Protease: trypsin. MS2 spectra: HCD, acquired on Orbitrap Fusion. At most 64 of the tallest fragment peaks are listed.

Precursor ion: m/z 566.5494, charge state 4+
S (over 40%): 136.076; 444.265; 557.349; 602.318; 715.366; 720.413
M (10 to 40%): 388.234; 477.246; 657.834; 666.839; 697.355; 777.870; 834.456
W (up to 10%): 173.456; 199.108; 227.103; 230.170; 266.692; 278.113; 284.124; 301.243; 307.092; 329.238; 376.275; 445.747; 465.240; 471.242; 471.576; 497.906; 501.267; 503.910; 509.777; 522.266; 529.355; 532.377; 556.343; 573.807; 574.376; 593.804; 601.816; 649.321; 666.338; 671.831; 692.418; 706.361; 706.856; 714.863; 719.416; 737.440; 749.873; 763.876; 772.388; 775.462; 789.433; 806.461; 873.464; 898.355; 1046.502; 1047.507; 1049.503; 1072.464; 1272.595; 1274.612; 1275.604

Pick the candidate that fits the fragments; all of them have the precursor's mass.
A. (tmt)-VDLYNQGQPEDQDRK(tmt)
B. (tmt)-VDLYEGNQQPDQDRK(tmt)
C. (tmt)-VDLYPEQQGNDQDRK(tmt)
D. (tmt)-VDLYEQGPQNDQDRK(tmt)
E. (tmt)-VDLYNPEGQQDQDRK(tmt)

Candidate E: (tmt)-VDLYNPEGQQDQDRK(tmt).

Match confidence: firm
Marked peaks:
- 136.076: Imm-Y
- 199.108: int(PE-CO)
- 227.103: int(PE)
- 230.170: whole tag
- 266.692: y2++
- 278.113: int(YN)
- 284.124: int(PEG)
- 301.243: a1
- 329.238: b1
- 376.275: y1
- 388.234: y4++
- 444.265: b2
- 445.747: y5++
- 477.246: y10+++
- 501.267: y6-NH3++
- 509.777: y6++
- 529.355: a3
- 532.377: y2
- 557.349: b3
- 573.807: y7++
- 593.804: y8-NH3++
- 602.318: y8++
- 657.834: y9-H2O++
- 666.839: y9++
- 692.418: a4
- 706.361: y10-H2O++
- 706.856: y10-NH3++
- 715.366: y10++
- 720.413: b4
- 763.876: y11-NH3++
- 772.388: y11++
- 775.462: y4
- 806.461: a5
- 834.456: b5
- 873.464: y5-NH3